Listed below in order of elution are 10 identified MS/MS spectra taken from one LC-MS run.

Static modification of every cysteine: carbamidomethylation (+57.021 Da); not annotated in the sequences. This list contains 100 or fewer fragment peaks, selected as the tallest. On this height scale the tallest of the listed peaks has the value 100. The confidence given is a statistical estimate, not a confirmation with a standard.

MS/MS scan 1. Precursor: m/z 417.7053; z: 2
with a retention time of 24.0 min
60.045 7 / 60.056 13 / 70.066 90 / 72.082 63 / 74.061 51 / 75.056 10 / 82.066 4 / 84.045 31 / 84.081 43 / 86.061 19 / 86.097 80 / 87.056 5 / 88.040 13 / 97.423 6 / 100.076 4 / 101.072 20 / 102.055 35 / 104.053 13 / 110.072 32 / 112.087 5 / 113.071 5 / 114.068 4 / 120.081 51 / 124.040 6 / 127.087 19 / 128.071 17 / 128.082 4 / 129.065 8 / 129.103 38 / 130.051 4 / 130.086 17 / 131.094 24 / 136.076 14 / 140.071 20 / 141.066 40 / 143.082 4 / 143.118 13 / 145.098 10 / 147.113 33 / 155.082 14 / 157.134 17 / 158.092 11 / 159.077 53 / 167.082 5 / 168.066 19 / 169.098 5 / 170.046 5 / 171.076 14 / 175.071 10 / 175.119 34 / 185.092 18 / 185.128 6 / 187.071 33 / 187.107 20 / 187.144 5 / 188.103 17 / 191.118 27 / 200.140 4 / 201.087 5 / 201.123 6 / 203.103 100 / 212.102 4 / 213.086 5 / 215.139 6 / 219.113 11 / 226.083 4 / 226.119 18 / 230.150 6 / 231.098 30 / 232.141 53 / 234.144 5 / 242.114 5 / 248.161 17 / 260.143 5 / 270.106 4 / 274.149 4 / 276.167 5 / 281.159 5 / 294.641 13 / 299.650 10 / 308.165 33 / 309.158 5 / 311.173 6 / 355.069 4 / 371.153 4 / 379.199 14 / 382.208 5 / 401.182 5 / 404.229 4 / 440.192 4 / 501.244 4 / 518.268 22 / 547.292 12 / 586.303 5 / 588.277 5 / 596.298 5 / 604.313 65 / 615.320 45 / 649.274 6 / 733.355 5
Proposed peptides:
  TEGPAMTK: 0.99
Mods: none
Chemical formula: C34H59N9O13S
Calculated monoisotopic mass: 833.3953 Da
Share of listed intensity explained: 36%
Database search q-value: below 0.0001
Peaks accounted for: P immonium at 70.066, a1 at 74.061, E-H2O immonium at 84.045, K-NH3 immonium at 84.081, E immonium at 102.055, M immonium at 104.053, y1-H2O at 129.103, y1-NH3 at 130.086, y1 at 147.113, a2 at 203.103, b2-H2O at 213.086, int GPA at 226.119, y2-H2O at 230.150, b2 at 231.098, y2 at 248.161, b3-H2O at 270.106, y5++ at 274.149, y3 at 379.199, int PAMT at 401.182, y5 at 547.292, y6-H2O at 586.303, y6 at 604.313, y7 at 733.355

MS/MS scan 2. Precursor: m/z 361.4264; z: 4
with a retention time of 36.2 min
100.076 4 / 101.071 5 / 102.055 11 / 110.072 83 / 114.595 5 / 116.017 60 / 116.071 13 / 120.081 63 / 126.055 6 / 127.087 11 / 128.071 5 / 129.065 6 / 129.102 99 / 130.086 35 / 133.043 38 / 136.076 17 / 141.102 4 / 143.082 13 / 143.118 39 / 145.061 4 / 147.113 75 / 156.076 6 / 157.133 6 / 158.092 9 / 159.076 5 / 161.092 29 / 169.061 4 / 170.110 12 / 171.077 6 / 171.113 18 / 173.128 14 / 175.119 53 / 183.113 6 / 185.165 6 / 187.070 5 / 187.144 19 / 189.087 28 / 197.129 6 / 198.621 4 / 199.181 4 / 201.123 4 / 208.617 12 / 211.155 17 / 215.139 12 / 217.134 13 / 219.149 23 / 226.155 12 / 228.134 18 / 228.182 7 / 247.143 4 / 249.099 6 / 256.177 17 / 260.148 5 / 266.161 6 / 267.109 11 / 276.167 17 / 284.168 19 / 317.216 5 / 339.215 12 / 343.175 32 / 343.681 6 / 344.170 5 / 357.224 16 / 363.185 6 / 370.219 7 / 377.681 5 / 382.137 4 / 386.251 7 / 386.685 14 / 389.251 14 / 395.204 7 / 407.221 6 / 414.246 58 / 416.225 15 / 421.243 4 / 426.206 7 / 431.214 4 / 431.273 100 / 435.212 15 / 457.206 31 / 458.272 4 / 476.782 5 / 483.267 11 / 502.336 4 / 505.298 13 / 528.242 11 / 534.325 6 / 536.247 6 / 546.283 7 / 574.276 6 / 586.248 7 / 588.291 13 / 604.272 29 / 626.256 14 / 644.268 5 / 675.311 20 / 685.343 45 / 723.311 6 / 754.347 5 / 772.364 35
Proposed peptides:
  RVTGCPPFDEHK: 0.99
Mods: only the fixed ones
Chemical formula: C62H95N19O19S
Calculated monoisotopic mass: 1441.6772 Da
Share of listed intensity explained: 45%
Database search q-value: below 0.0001
Peaks accounted for: E immonium at 102.055, H immonium at 110.072, b2-NH3++ at 120.081, y1-H2O at 129.102, y1-NH3 at 130.086, C(cam) immonium at 133.043, y1 at 147.113, b3-H2O++ at 170.110, b4-H2O++ at 198.621, a2 at 228.182, b2 at 256.177, y2-H2O at 266.161, y2 at 284.168, b3-H2O at 339.215, b3 at 357.224, y6-H2O++ at 377.681, int DEH at 382.137, a4 at 386.251, y6++ at 386.685, y3-H2O at 395.204, b4 at 414.246, y7-H2O++ at 426.206, y7++ at 435.212, int PPFD at 457.206, y4 at 528.242, a5 at 546.283, b5 at 574.276, int PPFDE at 586.248, int PFDEH at 626.256, y5 at 675.311, int PPFDEH at 723.311, y6-H2O at 754.347, y6 at 772.364

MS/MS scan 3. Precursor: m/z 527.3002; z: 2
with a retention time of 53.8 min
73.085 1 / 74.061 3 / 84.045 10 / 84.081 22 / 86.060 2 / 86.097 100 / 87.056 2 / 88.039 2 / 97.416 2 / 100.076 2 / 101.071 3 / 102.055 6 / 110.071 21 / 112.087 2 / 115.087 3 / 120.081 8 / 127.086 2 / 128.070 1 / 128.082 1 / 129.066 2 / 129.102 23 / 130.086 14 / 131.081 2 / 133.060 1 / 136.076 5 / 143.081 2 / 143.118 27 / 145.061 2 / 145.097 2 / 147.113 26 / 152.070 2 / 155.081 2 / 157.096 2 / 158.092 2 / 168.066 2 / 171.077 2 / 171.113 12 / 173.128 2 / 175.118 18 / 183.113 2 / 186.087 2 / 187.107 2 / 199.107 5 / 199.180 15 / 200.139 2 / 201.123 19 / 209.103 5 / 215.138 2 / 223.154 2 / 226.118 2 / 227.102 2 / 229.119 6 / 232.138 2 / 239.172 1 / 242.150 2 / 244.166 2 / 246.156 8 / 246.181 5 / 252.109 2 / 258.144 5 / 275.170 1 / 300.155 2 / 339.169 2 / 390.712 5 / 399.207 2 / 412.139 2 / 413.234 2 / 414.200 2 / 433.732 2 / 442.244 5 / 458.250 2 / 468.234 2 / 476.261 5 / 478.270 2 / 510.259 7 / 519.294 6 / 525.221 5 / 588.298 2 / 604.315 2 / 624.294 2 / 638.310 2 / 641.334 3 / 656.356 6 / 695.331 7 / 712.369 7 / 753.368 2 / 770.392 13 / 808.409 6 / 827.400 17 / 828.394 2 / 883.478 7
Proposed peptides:
  GLINHCIVK: 0.90
Mods: only the fixed ones
Chemical formula: C46H80N14O12S
Calculated monoisotopic mass: 1052.5801 Da
Share of listed intensity explained: 56%
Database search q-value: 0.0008
Peaks accounted for: K-NH3 immonium at 84.081, L/I immonium at 86.097, N immonium at 87.056, H immonium at 110.071, y1-H2O at 129.102, y1-NH3 at 130.086, a2 at 143.118, y1 at 147.113, b2 at 171.113, y2 at 246.181, int NH at 252.109, int NHC at 412.139, y7-NH3++ at 433.732, y7++ at 442.244, y4 at 519.294, int INHC at 525.221, y5 at 656.356, b6 at 695.331, y6-NH3 at 753.368, y6 at 770.392, b7 at 808.409, y7 at 883.478

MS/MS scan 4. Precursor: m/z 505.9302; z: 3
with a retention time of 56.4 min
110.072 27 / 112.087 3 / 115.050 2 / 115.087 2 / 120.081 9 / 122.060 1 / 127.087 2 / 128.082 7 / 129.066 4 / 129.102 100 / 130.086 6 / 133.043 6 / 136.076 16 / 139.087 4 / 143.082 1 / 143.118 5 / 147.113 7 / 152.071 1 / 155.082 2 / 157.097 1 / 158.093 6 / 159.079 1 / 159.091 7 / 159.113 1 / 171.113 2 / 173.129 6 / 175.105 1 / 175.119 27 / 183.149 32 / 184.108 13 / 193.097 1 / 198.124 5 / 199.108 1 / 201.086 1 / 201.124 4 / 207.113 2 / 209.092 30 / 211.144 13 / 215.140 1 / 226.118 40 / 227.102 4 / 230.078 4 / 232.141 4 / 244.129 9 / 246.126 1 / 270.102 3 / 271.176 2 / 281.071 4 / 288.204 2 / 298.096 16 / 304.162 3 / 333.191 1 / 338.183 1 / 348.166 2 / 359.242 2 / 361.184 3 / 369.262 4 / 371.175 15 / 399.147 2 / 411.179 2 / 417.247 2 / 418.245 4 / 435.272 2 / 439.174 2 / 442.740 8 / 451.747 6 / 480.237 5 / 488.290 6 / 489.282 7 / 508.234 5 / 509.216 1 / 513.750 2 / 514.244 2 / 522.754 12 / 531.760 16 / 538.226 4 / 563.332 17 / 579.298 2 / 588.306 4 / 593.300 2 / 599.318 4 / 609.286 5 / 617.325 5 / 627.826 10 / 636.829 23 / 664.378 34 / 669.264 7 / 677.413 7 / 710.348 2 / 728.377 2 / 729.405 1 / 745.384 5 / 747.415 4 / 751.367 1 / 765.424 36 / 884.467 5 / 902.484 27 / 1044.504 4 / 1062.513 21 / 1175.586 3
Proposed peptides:
  DKPICHTTGAFLR: 0.98
Mods: only the fixed ones
Chemical formula: C66H106N20O19S
Calculated monoisotopic mass: 1514.7664 Da
Share of listed intensity explained: 59%
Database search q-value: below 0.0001
Peaks accounted for: H immonium at 110.072, R-NH3 immonium at 112.087, F immonium at 120.081, int GA at 129.066, C(cam) immonium at 133.043, y1-NH3 at 158.093, y1 at 175.119, int PI-CO at 183.149, int PI at 211.144, b2-H2O at 226.118, b2-NH3 at 227.102, b2 at 244.129, int CH-CO at 270.102, y2-NH3 at 271.176, y2 at 288.204, int CH at 298.096, int PIC at 371.175, int CHT at 399.147, int ICH at 411.179, y3-NH3 at 418.245, y3 at 435.272, y8-H2O++ at 442.740, y8++ at 451.747, y4-NH3 at 489.282, int PICH at 508.234, y9-H2O++ at 522.754, y9++ at 531.760, y5 at 563.332, y10-H2O++ at 579.298, y10++ at 588.306, y11-H2O++ at 627.826, y11++ at 636.829, y6 at 664.378, y7-H2O at 747.415, y7 at 765.424, y8-H2O at 884.467, y8 at 902.484, y9-H2O at 1044.504, y9 at 1062.513, y10 at 1175.586

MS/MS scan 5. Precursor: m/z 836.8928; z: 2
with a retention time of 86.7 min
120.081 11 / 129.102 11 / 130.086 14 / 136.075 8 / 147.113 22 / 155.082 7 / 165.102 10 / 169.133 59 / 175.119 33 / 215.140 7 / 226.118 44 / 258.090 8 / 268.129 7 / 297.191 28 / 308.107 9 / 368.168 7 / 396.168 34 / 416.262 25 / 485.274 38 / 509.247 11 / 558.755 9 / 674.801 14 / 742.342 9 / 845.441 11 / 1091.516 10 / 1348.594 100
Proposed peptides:
  AGPVPCMDNTVDLQR: 0.90
Mods: only the fixed ones
Chemical formula: C68H113N21O24S2
Calculated monoisotopic mass: 1671.7709 Da
Share of listed intensity explained: 46%
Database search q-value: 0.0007
Peaks accounted for: int GP at 155.082, y1 at 175.119, b3 at 226.118, int PC at 258.090, y3 at 416.262, y11++ at 674.801, y7 at 845.441, y9 at 1091.516, y11 at 1348.594

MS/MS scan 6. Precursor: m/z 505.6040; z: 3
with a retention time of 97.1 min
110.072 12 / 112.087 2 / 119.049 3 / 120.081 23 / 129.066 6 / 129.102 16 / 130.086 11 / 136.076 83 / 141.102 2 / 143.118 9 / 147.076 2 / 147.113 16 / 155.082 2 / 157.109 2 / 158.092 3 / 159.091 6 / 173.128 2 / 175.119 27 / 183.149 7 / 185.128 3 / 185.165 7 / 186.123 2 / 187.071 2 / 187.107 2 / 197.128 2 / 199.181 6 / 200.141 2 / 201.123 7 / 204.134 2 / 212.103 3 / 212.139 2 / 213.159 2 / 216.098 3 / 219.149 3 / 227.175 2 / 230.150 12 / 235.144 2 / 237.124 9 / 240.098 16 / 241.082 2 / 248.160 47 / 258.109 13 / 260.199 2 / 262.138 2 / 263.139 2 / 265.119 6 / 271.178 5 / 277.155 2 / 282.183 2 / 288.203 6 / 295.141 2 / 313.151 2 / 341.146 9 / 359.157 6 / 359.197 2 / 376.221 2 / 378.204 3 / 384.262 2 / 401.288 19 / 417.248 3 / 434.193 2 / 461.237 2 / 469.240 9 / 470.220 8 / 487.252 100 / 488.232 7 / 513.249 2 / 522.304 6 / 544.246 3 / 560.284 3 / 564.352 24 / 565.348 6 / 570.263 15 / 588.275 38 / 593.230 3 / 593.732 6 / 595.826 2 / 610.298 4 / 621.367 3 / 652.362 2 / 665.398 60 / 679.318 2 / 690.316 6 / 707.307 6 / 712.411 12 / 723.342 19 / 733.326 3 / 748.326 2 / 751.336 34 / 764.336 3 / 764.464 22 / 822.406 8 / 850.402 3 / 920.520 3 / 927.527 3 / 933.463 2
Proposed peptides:
  RGASDTYVTYLIR: 0.99
Mods: none
Chemical formula: C67H107N19O21
Calculated monoisotopic mass: 1513.7889 Da
Share of listed intensity explained: 43%
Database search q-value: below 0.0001
Peaks accounted for: R-NH3 immonium at 112.087, Y immonium at 136.076, y1-H2O at 157.109, y1-NH3 at 158.092, y1 at 175.119, int GAS at 216.098, y2-NH3 at 271.178, y2 at 288.203, int TYL at 378.204, y3-NH3 at 384.262, y3 at 401.288, y4 at 564.352, b6-H2O at 570.263, b6 at 588.275, y5 at 665.398, a7 at 723.342, b7-H2O at 733.326, b7 at 751.336, y6 at 764.464, a8 at 822.406, b8 at 850.402, y7 at 927.527

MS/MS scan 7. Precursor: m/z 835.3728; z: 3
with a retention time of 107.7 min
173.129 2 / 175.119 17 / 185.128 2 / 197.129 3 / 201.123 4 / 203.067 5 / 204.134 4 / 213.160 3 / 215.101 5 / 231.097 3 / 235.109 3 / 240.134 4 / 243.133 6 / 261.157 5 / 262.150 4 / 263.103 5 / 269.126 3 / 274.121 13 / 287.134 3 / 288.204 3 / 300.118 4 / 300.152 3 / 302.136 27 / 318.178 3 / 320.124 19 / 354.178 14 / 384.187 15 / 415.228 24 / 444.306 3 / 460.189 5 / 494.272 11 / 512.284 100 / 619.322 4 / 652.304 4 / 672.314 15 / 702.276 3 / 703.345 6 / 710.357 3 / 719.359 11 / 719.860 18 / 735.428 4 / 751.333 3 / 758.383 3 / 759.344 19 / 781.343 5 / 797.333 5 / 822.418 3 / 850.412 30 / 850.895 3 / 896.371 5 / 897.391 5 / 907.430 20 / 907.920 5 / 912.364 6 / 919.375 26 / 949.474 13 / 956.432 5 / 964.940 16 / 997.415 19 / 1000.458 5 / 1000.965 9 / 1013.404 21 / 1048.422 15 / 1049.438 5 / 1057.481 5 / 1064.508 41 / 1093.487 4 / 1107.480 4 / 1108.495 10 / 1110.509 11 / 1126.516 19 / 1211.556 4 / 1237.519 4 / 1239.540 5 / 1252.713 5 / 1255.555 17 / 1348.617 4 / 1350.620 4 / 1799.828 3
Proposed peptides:
  VPAGQSYFVDFGSTECSCPPGGGK: 0.90
Mods: only the fixed ones
Chemical formula: C108H158N28O37S2
Calculated monoisotopic mass: 2503.0784 Da
Share of listed intensity explained: 47%
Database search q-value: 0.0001
Peaks accounted for: b2 at 197.129, y2 at 204.134, int VD at 215.101, int TE at 231.097, int DF-CO at 235.109, y3 at 261.157, int DF at 263.103, int PGGG at 269.126, y4 at 318.178, int DFG at 320.124, int PAGQ at 354.178, y5 at 415.228, y9++ at 460.189, y6 at 512.284, y7 at 672.314, b7 at 703.345, y8 at 759.344, a8 at 822.418, b8 at 850.412, y9 at 919.375, b9 at 949.474, y10 at 1048.422, b10 at 1064.508, b11 at 1211.556

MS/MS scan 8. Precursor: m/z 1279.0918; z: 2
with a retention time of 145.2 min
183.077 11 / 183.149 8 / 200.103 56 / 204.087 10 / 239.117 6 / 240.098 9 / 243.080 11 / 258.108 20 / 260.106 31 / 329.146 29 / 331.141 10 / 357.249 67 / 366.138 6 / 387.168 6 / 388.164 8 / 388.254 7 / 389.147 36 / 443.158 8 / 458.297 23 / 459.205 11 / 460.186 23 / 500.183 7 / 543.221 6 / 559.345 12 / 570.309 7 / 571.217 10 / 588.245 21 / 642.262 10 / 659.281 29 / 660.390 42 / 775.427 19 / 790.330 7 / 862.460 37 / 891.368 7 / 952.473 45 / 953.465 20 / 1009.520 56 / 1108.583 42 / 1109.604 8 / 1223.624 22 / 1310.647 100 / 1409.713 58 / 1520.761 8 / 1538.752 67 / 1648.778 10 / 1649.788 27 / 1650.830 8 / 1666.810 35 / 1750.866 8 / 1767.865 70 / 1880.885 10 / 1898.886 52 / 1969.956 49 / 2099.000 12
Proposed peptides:
  AQMQEAMTQEVSDVFSDTTTPIK: 0.99
Mods: none
Chemical formula: C107H173N27O41S2
Calculated monoisotopic mass: 2556.1724 Da
Share of listed intensity explained: 88%
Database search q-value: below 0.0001
Peaks accounted for: b2-NH3 at 183.077, b2 at 200.103, int QE-H2O at 240.098, int QE at 258.108, int QM at 260.106, int QEA at 329.146, b3 at 331.141, y3 at 357.249, int QMQ at 388.164, int MQE at 389.147, y4 at 458.297, b4 at 459.205, int MQEA at 460.186, y5 at 559.345, b5-NH3 at 571.217, b5 at 588.245, b6-NH3 at 642.262, b6 at 659.281, y6 at 660.390, y7 at 775.427, b7 at 790.330, y8 at 862.460, b8 at 891.368, y9 at 1009.520, y10 at 1108.583, y11 at 1223.624, y12 at 1310.647, y13 at 1409.713, y14-H2O at 1520.761, y14 at 1538.752, y15-H2O at 1648.778, y15-NH3 at 1649.788, y15 at 1666.810, y16-NH3 at 1750.866, y16 at 1767.865, y17-H2O at 1880.885, y17 at 1898.886, y18 at 1969.956, y19 at 2099.000

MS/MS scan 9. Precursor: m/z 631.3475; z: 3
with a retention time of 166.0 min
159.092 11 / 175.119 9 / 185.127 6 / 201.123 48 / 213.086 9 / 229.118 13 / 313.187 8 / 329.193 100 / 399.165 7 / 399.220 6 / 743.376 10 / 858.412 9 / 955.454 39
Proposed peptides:
  DLVALQLALPDWLDPGR: 0.90
Mods: none
Chemical formula: C87H138N22O25
Calculated monoisotopic mass: 1891.0203 Da
Share of listed intensity explained: 100%
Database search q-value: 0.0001
Peaks accounted for: W immonium at 159.092, y1 at 175.119, int AL at 185.127, a2 at 201.123, int PD at 213.086, b2 at 229.118, int ALQ at 313.187, y3 at 329.193, int PDW at 399.165, b4 at 399.220, y6 at 743.376, y7 at 858.412, y8 at 955.454

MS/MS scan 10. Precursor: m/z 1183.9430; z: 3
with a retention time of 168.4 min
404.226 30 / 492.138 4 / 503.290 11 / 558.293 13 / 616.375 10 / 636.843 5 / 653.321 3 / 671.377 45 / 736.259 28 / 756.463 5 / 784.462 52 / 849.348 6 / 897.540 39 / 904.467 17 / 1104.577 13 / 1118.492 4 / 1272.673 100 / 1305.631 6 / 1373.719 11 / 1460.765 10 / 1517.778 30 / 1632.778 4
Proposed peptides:
  LPAFELLIPFSCEDLSSLGSTPASLCQLVTQR: 0.90
Mods: only the fixed ones
Chemical formula: C157H253N39O50S2
Calculated monoisotopic mass: 3548.7895 Da
Share of listed intensity explained: 96%
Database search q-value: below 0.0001
Peaks accounted for: y3 at 404.226, int SCED at 492.138, y4 at 503.290, b5 at 558.293, y5 at 616.375, y11++ at 636.843, b6 at 671.377, int PFSCED at 736.259, a7 at 756.463, b7 at 784.462, b8 at 897.540, y7 at 904.467, y9 at 1104.577, y11 at 1272.673, y12 at 1373.719, y13 at 1460.765, b13 at 1517.778, b14 at 1632.778

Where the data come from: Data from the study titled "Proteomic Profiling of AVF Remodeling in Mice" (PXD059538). The sample was taken from Mus musculus. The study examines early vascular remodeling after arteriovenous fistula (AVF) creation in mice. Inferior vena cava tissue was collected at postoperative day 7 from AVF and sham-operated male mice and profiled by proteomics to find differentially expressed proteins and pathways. The sample: material: inferior vena cava tissue; time: postoperative day 7. For digestion, trypsin was used. Source instrument: Q Exactive HF.